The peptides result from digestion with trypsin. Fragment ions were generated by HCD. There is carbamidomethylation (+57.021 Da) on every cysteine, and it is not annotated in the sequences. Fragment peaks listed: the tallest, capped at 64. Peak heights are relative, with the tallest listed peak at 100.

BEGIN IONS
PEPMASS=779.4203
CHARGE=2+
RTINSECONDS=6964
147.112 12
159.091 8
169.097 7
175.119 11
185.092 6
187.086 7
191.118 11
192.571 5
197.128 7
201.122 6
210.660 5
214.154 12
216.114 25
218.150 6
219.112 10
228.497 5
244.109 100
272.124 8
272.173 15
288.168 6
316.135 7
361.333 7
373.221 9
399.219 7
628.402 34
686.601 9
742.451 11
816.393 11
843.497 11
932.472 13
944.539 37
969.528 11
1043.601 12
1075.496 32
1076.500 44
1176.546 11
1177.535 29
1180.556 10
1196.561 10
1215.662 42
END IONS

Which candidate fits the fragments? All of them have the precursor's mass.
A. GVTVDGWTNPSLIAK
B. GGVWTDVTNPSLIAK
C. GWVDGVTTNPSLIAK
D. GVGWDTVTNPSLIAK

Option C, GWVDGVTTNPSLIAK. Series b and y, matched ions: 6 for A, 6 for B, 10 for C and 7 for D.

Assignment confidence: 0.99
Peaks accounted for: 147.112 (y1) | 159.091 (immonium W) | 185.092 (int PS) | 201.122 (y2-NH3) | 216.114 (a2) | 218.150 (y2) | 244.109 (b2) | 272.124 (int VDG) | 628.402 (y6) | 742.451 (y7) | 816.393 (b8) | 843.497 (y8) | 944.539 (y9) | 1043.601 (y10) | 1215.662 (y12)